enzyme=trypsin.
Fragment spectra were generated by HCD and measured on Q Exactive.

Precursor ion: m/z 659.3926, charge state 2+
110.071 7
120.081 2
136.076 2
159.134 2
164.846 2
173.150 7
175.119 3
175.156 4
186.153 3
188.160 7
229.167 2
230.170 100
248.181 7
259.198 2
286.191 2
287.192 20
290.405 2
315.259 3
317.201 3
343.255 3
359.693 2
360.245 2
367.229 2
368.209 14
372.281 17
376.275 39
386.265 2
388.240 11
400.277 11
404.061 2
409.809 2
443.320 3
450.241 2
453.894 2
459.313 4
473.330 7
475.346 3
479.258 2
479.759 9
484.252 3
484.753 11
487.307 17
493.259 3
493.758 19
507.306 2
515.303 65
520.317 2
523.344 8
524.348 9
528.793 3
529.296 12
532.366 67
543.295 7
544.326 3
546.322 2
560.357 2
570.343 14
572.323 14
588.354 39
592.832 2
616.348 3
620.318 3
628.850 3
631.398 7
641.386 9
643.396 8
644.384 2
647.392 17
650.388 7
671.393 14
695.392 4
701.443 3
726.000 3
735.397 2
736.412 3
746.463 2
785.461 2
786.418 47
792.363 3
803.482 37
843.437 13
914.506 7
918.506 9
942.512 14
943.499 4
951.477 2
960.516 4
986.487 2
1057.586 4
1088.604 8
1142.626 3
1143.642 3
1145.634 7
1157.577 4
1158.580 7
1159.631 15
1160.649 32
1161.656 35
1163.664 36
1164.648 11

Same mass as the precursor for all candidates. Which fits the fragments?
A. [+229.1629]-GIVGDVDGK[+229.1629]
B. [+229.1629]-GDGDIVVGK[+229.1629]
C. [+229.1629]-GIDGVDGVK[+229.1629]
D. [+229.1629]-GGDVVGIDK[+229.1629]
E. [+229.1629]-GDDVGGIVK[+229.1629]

It's C: [+229.1629]-GIDGVDGVK[+229.1629].

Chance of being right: 0.99
What each peak is: intact tag (230.170), a1 (259.198), b1 (287.192), a2 (372.281), y1 (376.275), b2 (400.277), y2 (475.346), a3 (487.307), b3 (515.303), y3 (532.366), a4 (544.326), b4 (572.323), a5 (643.396), y4 (647.392), precursor-H2O^2 (650.388), b5 (671.393), y5 (746.463), b6 (786.418), y6 (803.482), b7 (843.437), y7 (918.506), b8 (942.512)